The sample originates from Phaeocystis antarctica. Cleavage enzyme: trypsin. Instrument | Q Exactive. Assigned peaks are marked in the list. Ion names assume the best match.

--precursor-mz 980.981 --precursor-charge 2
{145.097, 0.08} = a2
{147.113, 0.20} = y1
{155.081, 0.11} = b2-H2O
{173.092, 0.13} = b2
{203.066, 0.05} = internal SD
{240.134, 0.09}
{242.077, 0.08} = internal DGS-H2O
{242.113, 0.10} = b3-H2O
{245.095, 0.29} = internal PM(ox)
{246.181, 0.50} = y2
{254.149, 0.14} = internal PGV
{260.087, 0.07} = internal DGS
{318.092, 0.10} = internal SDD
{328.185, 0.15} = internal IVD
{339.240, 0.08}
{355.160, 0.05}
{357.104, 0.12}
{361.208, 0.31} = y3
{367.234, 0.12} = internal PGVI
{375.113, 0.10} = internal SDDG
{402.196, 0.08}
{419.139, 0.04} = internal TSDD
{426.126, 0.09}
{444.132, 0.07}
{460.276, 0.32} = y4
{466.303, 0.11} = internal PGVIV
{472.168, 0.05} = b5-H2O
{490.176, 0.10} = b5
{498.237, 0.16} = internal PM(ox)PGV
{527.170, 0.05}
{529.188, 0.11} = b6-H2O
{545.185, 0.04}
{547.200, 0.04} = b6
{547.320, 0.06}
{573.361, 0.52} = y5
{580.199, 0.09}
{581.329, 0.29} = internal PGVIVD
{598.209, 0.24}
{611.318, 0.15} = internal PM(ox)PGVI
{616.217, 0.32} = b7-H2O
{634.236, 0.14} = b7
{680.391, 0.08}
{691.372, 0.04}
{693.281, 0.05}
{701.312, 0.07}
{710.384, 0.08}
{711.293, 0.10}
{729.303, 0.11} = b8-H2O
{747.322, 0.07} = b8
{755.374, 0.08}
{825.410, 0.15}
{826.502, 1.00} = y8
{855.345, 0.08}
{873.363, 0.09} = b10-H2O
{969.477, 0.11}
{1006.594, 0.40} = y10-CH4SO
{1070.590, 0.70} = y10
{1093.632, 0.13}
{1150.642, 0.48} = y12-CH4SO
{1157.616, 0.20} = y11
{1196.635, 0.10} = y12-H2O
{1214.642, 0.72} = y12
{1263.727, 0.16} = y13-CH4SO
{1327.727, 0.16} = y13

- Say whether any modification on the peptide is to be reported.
  Yes. Modification list: oxidation on M12.

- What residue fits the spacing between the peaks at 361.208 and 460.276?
  The two peaks differ by 99.068; this matches valine (V), residue mass 99.068.

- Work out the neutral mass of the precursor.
  1959.947 Da [(m/z − 1.00728) × 2].

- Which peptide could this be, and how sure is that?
  ATSDDGSIGSPM(ox)PGVIVDVK
Est. probability: 99%